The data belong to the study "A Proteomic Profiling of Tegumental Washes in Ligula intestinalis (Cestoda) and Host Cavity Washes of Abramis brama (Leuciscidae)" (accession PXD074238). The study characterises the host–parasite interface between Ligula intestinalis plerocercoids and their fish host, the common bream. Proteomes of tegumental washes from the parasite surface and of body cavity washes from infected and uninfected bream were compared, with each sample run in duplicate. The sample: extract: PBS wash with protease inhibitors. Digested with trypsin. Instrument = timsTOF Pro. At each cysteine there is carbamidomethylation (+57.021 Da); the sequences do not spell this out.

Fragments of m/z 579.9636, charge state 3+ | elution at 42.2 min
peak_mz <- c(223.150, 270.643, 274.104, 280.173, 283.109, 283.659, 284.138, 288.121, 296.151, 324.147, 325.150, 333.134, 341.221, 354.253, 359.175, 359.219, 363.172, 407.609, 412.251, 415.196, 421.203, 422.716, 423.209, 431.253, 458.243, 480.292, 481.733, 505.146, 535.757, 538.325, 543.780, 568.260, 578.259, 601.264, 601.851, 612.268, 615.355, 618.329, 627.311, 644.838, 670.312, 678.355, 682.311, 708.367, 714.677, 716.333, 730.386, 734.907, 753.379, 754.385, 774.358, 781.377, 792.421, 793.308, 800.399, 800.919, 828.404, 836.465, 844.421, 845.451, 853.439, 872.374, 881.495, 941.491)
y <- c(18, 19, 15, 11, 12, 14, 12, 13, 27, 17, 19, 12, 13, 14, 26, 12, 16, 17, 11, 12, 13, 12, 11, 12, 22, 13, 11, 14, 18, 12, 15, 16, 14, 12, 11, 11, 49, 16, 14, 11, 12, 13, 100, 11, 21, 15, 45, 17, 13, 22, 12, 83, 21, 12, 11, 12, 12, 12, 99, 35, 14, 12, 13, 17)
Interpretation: HWPFNVINDNSR[Methyl]PK, 80% / something else, 20%
Interpreted peaks:
296.151  a2
324.147  b2
421.203  b3
422.716  y7++
458.243  internal PFNV
568.260  b4
615.355  y5
682.311  b5
730.386  y6
753.379  a6
781.377  b6
800.919  y13++
844.421  y7